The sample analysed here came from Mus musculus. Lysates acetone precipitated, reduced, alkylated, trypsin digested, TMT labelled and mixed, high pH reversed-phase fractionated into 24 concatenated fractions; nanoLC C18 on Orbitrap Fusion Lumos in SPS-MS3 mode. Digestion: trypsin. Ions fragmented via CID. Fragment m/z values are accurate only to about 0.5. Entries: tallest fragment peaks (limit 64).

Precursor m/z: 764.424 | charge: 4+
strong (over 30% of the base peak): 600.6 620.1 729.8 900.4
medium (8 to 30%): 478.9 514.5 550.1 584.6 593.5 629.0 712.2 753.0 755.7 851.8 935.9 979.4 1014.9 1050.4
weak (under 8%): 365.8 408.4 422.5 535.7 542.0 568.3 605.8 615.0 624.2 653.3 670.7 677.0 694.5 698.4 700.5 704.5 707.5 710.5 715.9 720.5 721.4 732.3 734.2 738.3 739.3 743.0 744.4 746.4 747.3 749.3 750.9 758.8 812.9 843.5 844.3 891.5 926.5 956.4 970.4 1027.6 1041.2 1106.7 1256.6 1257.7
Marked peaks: 851.8 [y(16)++]; 900.4 [y(17)++]; 600.6 [y(17)+++]; 935.9 [y(18)++]; 624.2 [y(18)+++]; 979.4 [y(19)++]; 1014.9 [y(20)++]; 677.0 [y(20)+++]; 1050.4 [y(21)++]; 700.5 [y(21)+++]; 738.3 [y(22)+++]; 843.5 [b(6)]; 422.5 [b(6)++]; 478.9 [b(7)++]; 550.1 [b(9)++]; 593.5 [b(10)++]; 1256.6 [b(11)]; 629.0 [b(11)++]; 743.0 [b(19)+++]; 729.8 [y(14)-H2O++]; 712.2 [b(5)-H2O]; 620.1 [b(11)-H2O++]; 514.5 [b(8)++ or b(3)]; 844.3 [b(6) iso1]; 1257.7 [b(11) iso1]
ID: [TMT6plex]-RGAESILAASAPPQHQERPGAVAIGSVR - almost certain, 99%
Modifications: a TMT 6/10/11-plex tag on the N-terminus; Molecular formula: C128[13C]4H221N42[15N]O40; Theoretical neutral mass: 3053.6686 Da; Backbone bonds with an ion: 8 of 27; Protein: Ataxin-2-like protein (Atxn2l, Q7TQH0); Residues: 71-98; Organism: Mus musculus; Measured neutral mass: 3053.667 Da; Residues whose order the peaks leave open: R1-I6, P13-P19, G20-R28